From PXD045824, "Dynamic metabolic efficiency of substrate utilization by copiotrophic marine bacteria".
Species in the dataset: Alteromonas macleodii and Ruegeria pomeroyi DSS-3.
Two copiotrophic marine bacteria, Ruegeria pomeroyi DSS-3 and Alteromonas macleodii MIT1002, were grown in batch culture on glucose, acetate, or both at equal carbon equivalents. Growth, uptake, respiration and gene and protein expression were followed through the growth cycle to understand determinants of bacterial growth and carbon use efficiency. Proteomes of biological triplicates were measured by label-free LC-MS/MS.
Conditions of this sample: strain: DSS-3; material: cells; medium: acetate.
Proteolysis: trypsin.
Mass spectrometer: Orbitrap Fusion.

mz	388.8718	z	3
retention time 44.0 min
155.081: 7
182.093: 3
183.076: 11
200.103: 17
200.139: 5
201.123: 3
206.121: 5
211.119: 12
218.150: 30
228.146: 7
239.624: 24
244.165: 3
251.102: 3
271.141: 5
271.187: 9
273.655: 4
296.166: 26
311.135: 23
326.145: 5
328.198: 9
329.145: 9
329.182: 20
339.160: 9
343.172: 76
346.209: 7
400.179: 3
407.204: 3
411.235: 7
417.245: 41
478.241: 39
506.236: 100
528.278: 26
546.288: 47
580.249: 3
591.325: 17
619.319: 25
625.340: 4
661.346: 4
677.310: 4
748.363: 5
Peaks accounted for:
- 218.150: y2
- 346.209: y3
- 417.245: y4
- 546.288: y5
- 228.146: b2
- 343.172: b3
- 506.236: b4
- 619.319: b5
- 748.363: b6
- 200.139: y2-18
- 201.123: y2-17
- 328.198: y3-18
- 329.182: y3-17
- 528.278: y5-18
- 211.119: b2-17
- 326.145: b3-17
- 478.241: a4
- 591.325: a5
- 200.103: AQ internal
- 271.141: AQA internal
- 311.135: EAQ-18 internal
- 329.145: EAQ internal
Rank 1: ARDYLEAQAK
Reliability: 99%
Modifications: none | Explained intensity: 80% | Backbone bonds with an ion: 7 of 9 | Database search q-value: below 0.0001 | From protein: Transcription termination/antitermination protein NusA (nusA, Q5LWL2) | Residues: 417-426 | Species: Ruegeria pomeroyi | Measured neutral mass: 1163.594 Da | Order not fixed by the main ion series: A1-R2, A9-K10